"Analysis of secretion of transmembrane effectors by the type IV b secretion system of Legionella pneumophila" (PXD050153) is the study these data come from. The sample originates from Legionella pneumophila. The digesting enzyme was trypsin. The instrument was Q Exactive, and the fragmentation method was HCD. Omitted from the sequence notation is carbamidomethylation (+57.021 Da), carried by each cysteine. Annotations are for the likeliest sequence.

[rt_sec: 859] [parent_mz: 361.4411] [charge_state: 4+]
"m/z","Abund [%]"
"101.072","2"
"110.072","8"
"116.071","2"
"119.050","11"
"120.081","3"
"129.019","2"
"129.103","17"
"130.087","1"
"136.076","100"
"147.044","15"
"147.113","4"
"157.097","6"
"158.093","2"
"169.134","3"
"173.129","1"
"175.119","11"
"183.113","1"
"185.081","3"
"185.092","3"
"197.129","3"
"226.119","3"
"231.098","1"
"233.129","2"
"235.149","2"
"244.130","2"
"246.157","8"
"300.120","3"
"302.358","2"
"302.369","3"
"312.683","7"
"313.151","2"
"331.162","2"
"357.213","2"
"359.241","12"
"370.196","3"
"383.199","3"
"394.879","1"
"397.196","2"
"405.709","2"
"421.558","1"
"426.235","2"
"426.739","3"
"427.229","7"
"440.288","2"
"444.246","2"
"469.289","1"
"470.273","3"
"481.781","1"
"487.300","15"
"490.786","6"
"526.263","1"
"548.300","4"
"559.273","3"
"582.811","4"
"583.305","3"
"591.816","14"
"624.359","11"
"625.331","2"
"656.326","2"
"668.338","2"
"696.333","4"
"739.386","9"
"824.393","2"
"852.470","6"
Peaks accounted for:
175.119  y1+
246.157  y2+
359.241  y3+
487.300  y4+
624.359  y5+
312.683  y5++
739.386  y6+
370.196  y6++
852.470  y7+
426.739  y7++
490.786  y8++
548.300  y9++
591.816  y10++
394.879  y10+++
427.229  y11+++
158.093  y1-NH3+
469.289  y4-H2O+
470.273  y4-NH3+
481.781  y8-H2O++
582.811  y10-H2O++
583.305  y10-NH3++
233.129  a2+
157.097  PS-CO internal
185.092  PS internal
244.130  DK internal
300.120  PSD internal
313.151  SDK-H2O internal
331.162  SDK internal
357.213  DKL internal
444.246  SDKL internal
656.326  PSDKLD internal
101.072  imm Q
110.072  imm H
136.076  imm Y
Call: YPSDKLDHQLAR
Match confidence: 0.99
Other contenders: nothing close
Calculated mass: 1441.7314 Da
Error: +2.7 ppm
Bond coverage: 11 of 11
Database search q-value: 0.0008
Order not fixed by the main ion series: none